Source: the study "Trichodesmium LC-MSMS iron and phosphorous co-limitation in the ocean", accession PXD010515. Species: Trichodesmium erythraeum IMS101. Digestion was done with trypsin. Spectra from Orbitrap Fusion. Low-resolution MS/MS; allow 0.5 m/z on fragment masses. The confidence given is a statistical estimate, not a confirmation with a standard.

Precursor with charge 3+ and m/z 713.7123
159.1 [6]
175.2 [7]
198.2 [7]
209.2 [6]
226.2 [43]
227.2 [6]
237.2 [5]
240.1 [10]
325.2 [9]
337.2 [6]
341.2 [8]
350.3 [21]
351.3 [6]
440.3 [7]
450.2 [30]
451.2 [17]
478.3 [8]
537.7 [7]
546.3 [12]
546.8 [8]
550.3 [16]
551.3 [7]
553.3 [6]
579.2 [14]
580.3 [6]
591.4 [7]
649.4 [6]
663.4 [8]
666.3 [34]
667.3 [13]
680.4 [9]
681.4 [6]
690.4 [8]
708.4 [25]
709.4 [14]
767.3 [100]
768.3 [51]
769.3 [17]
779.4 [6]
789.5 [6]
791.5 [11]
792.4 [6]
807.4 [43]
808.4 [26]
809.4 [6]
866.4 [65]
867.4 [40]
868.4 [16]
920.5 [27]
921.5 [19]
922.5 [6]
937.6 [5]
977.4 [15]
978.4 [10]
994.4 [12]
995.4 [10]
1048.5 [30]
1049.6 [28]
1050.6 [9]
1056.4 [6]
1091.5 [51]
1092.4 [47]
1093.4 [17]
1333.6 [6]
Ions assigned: 175.2 = y1 +R; 450.2 = y4 +GMS; 579.2 = y5 +E; 666.3 = y6 +S; 767.3 = y7 +T; 866.4 = y8 +V; 994.4 = y9 +Q; 1091.5 = y10 +P; 546.3 = y10^2; 159.1 = b2 +AS; 708.4 = b7; 807.4 = b8 +V; 920.5 = b9 +I; 1048.5 = b10 +Q; 977.4 = y9-NH3; 240.1 = b3-H2O; 341.2 = b4-H2O; 440.3 = b5-H2O; 553.3 = b6-H2O; 690.4 = b7-H2O; 789.5 = b8-H2O; 680.4 = a7; 779.4 = a8; 580.3 = y5 isotope; 667.3 = y6 isotope; 709.4 = b7 isotope; 768.3 = y7 isotope; 808.4 = b8 isotope; 867.4 = y8 isotope; 921.5 = b9 isotope; 978.4 = y9-NH3 isotope; 995.4 = y9 isotope
Shortlist:
  ASVTVLHVIQPQVTSEGMSR (confidence 99%)
Chemical formula: C91H155N27O30S | Calculated monoisotopic mass: 2138.1154 Da | Backbone bonds with an ion: 12 of 19 | From protein: UspA (Tery_4503, Q10W85) | Order not fixed by the main ion series: A1-S2, V3-H7, G17-S19